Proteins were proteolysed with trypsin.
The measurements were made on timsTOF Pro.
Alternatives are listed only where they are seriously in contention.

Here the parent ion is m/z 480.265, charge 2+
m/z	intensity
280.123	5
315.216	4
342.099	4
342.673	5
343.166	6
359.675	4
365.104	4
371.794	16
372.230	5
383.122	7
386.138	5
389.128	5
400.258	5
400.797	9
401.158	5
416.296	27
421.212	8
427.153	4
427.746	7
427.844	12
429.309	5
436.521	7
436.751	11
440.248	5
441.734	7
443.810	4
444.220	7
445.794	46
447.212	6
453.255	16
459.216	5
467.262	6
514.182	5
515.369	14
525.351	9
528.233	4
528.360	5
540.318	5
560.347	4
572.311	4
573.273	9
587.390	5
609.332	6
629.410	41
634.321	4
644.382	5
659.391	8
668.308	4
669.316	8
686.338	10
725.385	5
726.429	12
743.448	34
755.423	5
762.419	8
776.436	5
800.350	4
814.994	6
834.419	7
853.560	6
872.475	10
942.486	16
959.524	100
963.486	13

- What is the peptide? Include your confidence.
  SENNVIKR
Conf.: high, 99%

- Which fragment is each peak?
  372.230 [y6++]; 416.296 [y3]; 427.153 [b4-H2O]; 427.746 [y7-H2O++]; 436.751 [y7++]; 515.369 [y4]; 629.410 [y5]; 726.429 [y6-NH3]; 743.448 [y6]; 959.524 [precursor]

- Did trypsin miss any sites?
  1 missed, following K7.

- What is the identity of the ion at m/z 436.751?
  The identity of the m/z 436.751 peak is y7++: the last 7 residues (ENNVIKR), charge 2+.

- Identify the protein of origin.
  Glycerol acyltransferase (BKM63_06385, A0A1J7BV97), residues 972 to 979; number of other genes with the same peptide: 1.